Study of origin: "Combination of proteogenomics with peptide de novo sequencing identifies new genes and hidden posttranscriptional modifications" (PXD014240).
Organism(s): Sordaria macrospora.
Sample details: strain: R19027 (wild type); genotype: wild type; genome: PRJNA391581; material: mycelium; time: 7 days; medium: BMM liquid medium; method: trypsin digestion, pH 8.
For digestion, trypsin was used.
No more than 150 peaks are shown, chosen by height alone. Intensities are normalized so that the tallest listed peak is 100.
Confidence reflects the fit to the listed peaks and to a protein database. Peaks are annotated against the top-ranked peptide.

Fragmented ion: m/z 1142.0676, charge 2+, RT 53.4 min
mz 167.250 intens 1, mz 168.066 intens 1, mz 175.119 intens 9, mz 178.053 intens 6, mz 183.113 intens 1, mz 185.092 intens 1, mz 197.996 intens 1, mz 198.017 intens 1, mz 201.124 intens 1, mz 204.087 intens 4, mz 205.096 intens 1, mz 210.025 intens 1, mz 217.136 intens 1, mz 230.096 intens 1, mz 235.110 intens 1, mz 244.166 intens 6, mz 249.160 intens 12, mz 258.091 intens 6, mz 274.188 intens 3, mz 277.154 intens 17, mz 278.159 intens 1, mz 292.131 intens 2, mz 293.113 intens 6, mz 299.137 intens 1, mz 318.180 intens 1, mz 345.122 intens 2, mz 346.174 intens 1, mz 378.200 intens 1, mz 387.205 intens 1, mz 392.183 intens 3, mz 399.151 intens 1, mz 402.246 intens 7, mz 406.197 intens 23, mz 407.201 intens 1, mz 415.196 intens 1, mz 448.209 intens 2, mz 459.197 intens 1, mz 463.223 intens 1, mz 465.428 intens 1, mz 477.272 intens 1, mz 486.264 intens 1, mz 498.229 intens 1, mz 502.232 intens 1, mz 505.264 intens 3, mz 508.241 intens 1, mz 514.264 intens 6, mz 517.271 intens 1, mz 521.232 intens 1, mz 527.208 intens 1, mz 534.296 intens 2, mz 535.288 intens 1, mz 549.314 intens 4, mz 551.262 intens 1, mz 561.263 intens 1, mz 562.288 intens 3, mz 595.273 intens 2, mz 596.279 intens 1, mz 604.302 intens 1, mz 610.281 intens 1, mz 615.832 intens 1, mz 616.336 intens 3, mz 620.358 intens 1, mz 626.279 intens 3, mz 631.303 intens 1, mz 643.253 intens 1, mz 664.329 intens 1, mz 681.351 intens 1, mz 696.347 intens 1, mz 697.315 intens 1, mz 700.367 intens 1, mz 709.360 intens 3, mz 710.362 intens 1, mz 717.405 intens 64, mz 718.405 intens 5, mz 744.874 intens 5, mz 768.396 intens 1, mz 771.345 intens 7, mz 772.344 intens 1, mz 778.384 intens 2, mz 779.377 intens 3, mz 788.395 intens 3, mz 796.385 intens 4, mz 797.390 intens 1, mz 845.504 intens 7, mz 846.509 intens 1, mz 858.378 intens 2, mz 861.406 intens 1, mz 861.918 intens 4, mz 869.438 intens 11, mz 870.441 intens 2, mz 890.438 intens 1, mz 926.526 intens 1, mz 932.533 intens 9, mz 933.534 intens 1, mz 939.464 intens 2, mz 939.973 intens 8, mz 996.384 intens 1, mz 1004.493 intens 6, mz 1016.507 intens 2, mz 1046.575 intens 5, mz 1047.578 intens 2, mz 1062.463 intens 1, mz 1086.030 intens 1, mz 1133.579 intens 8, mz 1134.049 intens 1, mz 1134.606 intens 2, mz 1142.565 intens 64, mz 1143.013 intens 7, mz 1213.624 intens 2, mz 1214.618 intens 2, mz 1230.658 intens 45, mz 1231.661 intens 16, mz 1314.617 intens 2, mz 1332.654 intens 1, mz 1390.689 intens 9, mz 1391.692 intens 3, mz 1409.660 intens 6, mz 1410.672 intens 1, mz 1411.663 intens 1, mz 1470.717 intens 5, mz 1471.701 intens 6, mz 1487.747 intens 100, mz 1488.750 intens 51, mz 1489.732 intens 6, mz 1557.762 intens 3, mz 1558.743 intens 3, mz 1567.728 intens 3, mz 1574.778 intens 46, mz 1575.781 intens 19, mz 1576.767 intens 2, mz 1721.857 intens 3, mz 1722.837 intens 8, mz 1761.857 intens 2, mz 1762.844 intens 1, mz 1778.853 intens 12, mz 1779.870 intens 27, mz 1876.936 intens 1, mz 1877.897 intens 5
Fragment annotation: 175.119 is y1 +R | 274.188 is y2 +V | 402.246 is y3 +Q | 549.314 is y4 +F | 620.358 is y5 +A | 717.405 is y6 +P | 845.504 is y7 +K | 932.533 is y8 +S | 1046.575 is y9 +N | 1230.658 is y11 +PS | 615.832 is y11^2 | 1390.689 is y12 +C[Carbamidomethyl] | 1487.747 is y13 +P | 1574.778 is y14 +S | 1721.857 is y15 +F | 1778.853 is y16 +G | 939.464 is y17^2 +V | 277.154 is b2 +LY | 406.197 is b3 +E | 505.264 is b4 +V | 562.288 is b5 +G | 709.360 is b6 +F | 796.385 is b7 +S | 1213.624 is y11-17 | 1470.717 is y13-17 | 1557.762 is y14-17 | 779.377 is y14-17^2 | 1761.857 is y16-17 | 778.384 is b7-18 | 249.160 is a2 | 378.200 is a3 | 477.272 is a4 | 534.296 is a5 | 768.396 is a7 | 185.092 is int SP | 205.096 is int GF | 230.096 is int PC[Carbamidomethyl]-28 | 235.110 is int FS | 258.091 is int PC[Carbamidomethyl] | 292.131 is int GFS | 293.113 is int YE | 299.137 is int PSN | 345.122 is int SPC[Carbamidomethyl] | 392.183 is int YEV | 514.264 is int PSNSK | 643.253 is int PC[Carbamidomethyl]PSNS | 278.159 is b2 13C | 407.201 is b3 13C | 710.362 is b6 13C | 718.405 is y6 13C | 797.390 is b7 13C | 846.509 is y7 13C | 933.534 is y8 13C | 1047.578 is y9 13C | 1214.618 is y11-17 13C | 1231.661 is y11 13C | 1391.692 is y12 13C | 1488.750 is y13 13C | 1575.781 is y14 13C
Matches:
1. LYEVGFSPC[Carbamidomethyl]PSNSKPAFQVR | very strong
Elemental formula: C103H155N27O30S
Calculated mass: 2282.1154 Da
Precursor error: +2.3 ppm
Bonds covered: 17 of 19
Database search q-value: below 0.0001
Taxon: Sordaria macrospora
Neutral mass: 2282.121 Da